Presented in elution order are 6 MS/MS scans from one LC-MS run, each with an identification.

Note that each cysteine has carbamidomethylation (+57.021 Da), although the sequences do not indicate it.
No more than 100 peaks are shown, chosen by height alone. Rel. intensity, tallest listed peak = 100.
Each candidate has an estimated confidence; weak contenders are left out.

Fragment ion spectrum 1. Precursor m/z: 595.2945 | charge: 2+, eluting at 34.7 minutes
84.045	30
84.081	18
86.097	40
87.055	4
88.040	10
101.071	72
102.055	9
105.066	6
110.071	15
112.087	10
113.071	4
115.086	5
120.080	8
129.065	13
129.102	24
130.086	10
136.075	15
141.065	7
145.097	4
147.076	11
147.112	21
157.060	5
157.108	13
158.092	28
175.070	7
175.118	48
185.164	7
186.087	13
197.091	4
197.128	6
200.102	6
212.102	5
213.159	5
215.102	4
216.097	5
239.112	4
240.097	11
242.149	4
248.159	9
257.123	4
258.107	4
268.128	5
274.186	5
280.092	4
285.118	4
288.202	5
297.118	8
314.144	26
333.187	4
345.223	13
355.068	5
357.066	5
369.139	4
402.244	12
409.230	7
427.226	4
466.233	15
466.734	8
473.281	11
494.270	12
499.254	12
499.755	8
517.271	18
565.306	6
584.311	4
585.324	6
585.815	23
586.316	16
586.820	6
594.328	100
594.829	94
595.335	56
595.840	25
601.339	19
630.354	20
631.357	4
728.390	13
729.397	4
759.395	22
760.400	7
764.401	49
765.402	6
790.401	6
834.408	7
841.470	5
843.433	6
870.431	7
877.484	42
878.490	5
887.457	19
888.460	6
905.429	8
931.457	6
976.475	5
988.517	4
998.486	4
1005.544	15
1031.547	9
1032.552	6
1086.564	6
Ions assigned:
y1: 175.118
y2: 288.202
y3: 402.244
y4: 517.271
y5: 630.354
y6: 759.395
y7: 887.457
b2: 175.070
y1-H2O: 157.108
y1-NH3: 158.092
y7-NH3: 870.431
y8-NH3: 998.486
b2-H2O: 157.060
b3-H2O: 285.118
a2: 147.076
E-H2O immonium: 84.045
L/I immonium: 86.097
N immonium: 87.055
D immonium: 88.040
Q immonium: 101.071
E immonium: 102.055
R-NH3 immonium: 112.087
y5+i: 631.357
y6+i: 760.400
y7+i: 888.460
Plausible peptides:
* SSQQELDNLR: 99%
Chemical formula: C47H80N16O20
Theoretical neutral mass: 1188.5735 Da
Apparently also in the isolation window: NAQLYQQAVR, charge 2, m/z 595.82; its peaks: b2 186.087, y2 274.186, b3 314.144, y3 345.223, b4 427.226, y4 473.281, y5 601.339, y6 764.401, y7 877.484, y8 1005.544

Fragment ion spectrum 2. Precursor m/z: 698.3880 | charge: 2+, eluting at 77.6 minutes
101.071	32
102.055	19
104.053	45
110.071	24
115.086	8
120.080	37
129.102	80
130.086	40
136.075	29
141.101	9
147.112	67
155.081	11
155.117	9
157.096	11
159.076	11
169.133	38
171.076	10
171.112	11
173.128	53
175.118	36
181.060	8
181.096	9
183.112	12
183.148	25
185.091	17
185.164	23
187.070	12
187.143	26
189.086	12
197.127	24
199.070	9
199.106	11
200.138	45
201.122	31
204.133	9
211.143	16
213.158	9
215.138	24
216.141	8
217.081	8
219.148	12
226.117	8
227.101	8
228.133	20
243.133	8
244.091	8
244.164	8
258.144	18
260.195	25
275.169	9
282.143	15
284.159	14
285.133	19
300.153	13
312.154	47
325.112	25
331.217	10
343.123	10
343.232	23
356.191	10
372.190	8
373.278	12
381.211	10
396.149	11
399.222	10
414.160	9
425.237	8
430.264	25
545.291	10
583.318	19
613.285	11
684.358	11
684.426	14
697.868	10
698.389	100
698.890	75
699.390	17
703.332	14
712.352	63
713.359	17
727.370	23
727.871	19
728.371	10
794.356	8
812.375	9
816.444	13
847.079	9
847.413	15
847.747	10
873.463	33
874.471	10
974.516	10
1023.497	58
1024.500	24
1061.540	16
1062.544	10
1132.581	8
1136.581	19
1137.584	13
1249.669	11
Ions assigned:
y1: 147.112
y2: 260.195
y3: 373.278
y6: 684.426
b6: 613.285
b7: 712.352
b10: 1023.497
b11: 1136.581
b12: 1249.669
y1-H2O: 129.102
y1-NH3: 130.086
a7: 684.358
parent^2: 698.389
parent^2+i: 698.890
parent^2+2i: 699.390
b7+i: 713.359
b10+i: 1024.500
b11+i: 1137.584
Plausible peptides:
* RCPGAAVPVDLLK: 90%
Chemical formula: C61H106N18O17S
Theoretical neutral mass: 1394.7704 Da
Apparently also in the isolation window: ESGSAPTTVMASTGGTLDSPVK, charge 3, m/z 698.34; its peaks: b2 217.081, y3 343.232, y4 430.264, y5 545.291, y8 816.444, y9 873.463, y10 974.516, y11 1061.540, y12 1132.581

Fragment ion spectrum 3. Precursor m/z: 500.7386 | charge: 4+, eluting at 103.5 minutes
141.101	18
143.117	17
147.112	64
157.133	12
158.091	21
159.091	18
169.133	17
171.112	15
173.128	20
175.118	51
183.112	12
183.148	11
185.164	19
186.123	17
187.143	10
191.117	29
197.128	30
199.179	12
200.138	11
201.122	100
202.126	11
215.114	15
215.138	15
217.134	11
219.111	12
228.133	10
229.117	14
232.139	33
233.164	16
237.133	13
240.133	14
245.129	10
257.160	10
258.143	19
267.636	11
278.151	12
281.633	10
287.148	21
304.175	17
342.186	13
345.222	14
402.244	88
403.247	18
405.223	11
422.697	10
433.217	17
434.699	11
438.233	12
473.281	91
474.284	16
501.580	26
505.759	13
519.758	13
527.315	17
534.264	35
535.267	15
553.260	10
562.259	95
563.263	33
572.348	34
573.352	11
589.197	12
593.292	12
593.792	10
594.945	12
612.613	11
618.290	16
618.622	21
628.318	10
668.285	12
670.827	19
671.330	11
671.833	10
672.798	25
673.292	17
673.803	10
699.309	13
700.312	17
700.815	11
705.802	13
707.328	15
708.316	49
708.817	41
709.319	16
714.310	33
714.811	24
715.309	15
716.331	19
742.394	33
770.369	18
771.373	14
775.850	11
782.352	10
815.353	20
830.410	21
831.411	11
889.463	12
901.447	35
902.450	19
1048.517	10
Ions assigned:
y1: 147.112
y3: 438.233
y4: 553.260
y5: 668.285
y6: 815.353
y15^3: 618.290
b2: 219.111
b4^2: 245.129
b9: 1048.517
b10^2: 593.292
y2-H2O: 257.160
y2-NH3: 258.143
a2: 191.117
b10^2+i: 593.792
y15^3+i: 618.622
Plausible peptides:
* FANRPFSLDHFDDYQK: 90%
Chemical formula: C92H126N24O27
Theoretical neutral mass: 1998.9224 Da

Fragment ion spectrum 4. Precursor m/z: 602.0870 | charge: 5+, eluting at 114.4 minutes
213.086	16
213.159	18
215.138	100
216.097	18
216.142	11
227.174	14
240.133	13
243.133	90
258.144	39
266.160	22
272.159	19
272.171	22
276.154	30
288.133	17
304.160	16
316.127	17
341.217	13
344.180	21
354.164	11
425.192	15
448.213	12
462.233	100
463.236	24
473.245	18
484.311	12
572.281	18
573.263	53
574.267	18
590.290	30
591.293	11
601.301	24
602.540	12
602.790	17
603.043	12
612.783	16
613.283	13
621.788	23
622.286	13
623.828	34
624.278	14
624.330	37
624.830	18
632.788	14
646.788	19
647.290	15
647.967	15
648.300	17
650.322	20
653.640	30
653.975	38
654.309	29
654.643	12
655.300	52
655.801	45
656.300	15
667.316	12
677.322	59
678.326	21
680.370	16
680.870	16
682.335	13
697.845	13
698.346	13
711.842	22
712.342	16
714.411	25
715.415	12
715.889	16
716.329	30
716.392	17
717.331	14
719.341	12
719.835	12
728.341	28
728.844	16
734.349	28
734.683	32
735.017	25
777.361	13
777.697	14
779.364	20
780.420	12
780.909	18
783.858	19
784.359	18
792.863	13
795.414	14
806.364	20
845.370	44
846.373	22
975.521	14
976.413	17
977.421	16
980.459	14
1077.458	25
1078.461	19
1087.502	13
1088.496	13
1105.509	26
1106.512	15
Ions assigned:
y2: 276.154
y3: 462.233
y4: 590.290
y5: 677.322
y6: 806.364
y9: 1105.509
y10^2: 621.788
y12^2: 728.341
y13^2: 792.863
b2: 243.133
b3: 344.180
b5: 667.316
b6: 795.414
b11^2: 655.300
b12^2: 711.842
b17^3: 653.640
b19^3: 734.349
b20^3: 777.361
y2-H2O: 258.144
y4-H2O: 572.281
y4-NH3: 573.263
y9-H2O: 1087.502
y10-H2O^2: 612.783
y12-H2O^2: 719.341
y12-NH3^2: 719.835
y13-H2O^2: 783.858
b11-NH3^2: 646.788
a2: 215.138
int(PD): 213.086
int(SQ): 216.097
int(HK): 266.160
int(TW): 288.133
int(WE): 316.127
int(TWH): 425.192
a2+i: 216.142
y3+i: 463.236
y4-NH3+i: 574.267
y4+i: 591.293
y10-H2O^2+i: 613.283
y10^2+i: 622.286
b11-NH3^2+i: 647.290
b17^3+i: 653.975
b17^3+2i: 654.309
b17^3+3i: 654.643
b11^2+i: 655.801
b11^2+2i: 656.300
y5+i: 678.326
b12^2+i: 712.342
y12^2+i: 728.844
b19^3+i: 734.683
b19^3+2i: 735.017
b20^3+i: 777.697
y13-H2O^2+i: 784.359
y9-H2O+i: 1088.496
y9+i: 1106.512
Plausible peptides:
* IETWHKPDMGNLENVHGLEESQWEK: 99%
Chemical formula: C132H196N36O43S
Theoretical neutral mass: 3005.3978 Da

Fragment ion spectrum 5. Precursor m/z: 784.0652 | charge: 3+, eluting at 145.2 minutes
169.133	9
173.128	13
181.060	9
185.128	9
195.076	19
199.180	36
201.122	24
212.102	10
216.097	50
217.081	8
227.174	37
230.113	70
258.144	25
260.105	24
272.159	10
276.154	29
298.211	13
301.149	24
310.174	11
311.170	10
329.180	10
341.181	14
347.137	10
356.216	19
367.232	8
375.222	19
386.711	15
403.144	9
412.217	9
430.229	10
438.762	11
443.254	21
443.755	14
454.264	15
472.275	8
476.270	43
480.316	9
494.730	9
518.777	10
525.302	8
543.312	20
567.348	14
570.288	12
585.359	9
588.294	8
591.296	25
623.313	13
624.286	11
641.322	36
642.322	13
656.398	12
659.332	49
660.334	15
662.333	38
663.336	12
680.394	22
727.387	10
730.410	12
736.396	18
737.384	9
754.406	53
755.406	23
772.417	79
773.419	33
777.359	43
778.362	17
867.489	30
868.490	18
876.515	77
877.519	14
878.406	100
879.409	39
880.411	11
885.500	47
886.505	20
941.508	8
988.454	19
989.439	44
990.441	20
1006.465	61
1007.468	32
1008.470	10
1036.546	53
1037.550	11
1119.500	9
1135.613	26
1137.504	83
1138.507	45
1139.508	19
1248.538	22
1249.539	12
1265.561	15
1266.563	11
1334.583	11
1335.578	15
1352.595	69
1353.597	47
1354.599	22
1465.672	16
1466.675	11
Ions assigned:
y2: 276.154
y3: 375.222
y4: 476.270
y5: 591.296
y6: 662.333
y7: 777.359
y8: 878.406
y9: 1006.465
y10: 1137.504
y11: 1265.561
y12: 1352.595
y13: 1465.672
b2: 230.113
b3: 301.149
b6: 588.294
b7: 659.332
b8: 772.417
b9: 885.500
y2-H2O: 258.144
y9-H2O: 988.454
y9-NH3: 989.439
y9-H2O^2: 494.730
y10-H2O: 1119.500
y11-NH3: 1248.538
y12-H2O: 1334.583
y12-NH3: 1335.578
b2-H2O: 212.102
b6-H2O: 570.288
b7-H2O: 641.322
b8-H2O: 754.406
b9-H2O: 867.489
int(SL-CO): 173.128
int(LA): 185.128
int(LL-CO): 199.180
int(SL): 201.122
int(SQ): 216.097
int(TD): 217.081
int(LL): 227.174
int(QM): 260.105
int(SLA): 272.159
int(LAL): 298.211
int(ISQ-H2O): 311.170
int(ISQ): 329.180
int(SQM): 347.137
int(TDAD): 403.144
b7-H2O+i: 642.322
b7+i: 660.334
y6+i: 663.336
b8-H2O+i: 755.406
b8+i: 773.419
y7+i: 778.362
b9-H2O+i: 868.490
y8+i: 879.409
y8+2i: 880.411
b9+i: 886.505
y9-NH3+i: 990.441
y9+i: 1007.468
y9+2i: 1008.470
y10+i: 1138.507
y10+2i: 1139.508
y11-NH3+i: 1249.539
y11+i: 1266.563
y12+i: 1353.597
y12+2i: 1354.599
y13+i: 1466.675
Plausible peptides:
* TQASSLALLISQMQTDADTVEK: 99%
Chemical formula: C98H168N26O38S
Theoretical neutral mass: 2349.1734 Da

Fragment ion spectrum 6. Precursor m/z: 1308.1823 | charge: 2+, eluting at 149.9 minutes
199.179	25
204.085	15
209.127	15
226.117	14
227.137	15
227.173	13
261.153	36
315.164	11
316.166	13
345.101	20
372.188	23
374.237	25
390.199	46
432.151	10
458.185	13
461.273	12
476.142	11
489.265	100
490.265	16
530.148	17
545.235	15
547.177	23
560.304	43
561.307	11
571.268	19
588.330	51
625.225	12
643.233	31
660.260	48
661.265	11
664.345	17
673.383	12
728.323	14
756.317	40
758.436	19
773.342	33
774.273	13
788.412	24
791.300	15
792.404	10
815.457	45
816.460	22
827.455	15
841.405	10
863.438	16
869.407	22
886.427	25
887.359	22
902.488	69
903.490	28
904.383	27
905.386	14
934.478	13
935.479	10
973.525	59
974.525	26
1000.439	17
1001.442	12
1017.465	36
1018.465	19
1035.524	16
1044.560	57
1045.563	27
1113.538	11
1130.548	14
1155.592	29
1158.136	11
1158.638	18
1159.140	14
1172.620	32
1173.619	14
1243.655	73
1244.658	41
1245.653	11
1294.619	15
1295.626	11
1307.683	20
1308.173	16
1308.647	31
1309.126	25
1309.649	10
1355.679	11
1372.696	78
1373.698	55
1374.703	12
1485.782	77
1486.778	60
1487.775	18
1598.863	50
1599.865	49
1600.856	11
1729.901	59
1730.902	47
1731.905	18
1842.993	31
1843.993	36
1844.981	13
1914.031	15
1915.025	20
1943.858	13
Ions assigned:
y2: 261.153
y3: 374.237
y4: 489.265
y5: 588.330
y7: 758.436
y8: 815.457
y9: 902.488
y10: 973.525
y11: 1044.560
y12: 1172.620
y15: 1485.782
y16: 1598.863
y17: 1729.901
y18: 1842.993
y19: 1914.031
b2: 227.173
b5: 571.268
b7: 773.342
b8: 886.427
b9: 1017.465
b10: 1130.548
y12-NH3: 1155.592
y14-NH3: 1355.679
b7-NH3: 756.317
b8-NH3: 869.407
b9-NH3: 1000.439
a2: 199.179
parent^2: 1308.173
int(SGGI): 315.164
int(MAL): 316.166
int(DND): 345.101
int(NDMA): 432.151
int(IDND): 458.185
int(DNDM): 476.142
y4+i: 490.265
y8+i: 816.460
y9+i: 903.490
y10+i: 974.525
b9-NH3+i: 1001.442
b9+i: 1018.465
y11+i: 1045.563
y12+i: 1173.619
y15+i: 1486.778
y15+2i: 1487.775
y16+i: 1599.865
y16+2i: 1600.856
y17+i: 1730.902
y17+2i: 1731.905
y18+i: 1843.993
y18+2i: 1844.981
y19+i: 1915.025
Plausible peptides:
* LIDNDMALMLLEAQAASGGIVDLNK: 90%
Chemical formula: C112H191N29O38S2
Theoretical neutral mass: 2614.3346 Da

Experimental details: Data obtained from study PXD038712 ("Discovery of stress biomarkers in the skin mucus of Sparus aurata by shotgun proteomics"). The sample material stems from Sparus aurata. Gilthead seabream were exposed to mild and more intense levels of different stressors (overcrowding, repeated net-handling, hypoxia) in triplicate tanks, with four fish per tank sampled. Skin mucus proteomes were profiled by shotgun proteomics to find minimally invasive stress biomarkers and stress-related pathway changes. The protein sample was treated with trypsin for digestion. These spectra were measured on Q Exactive.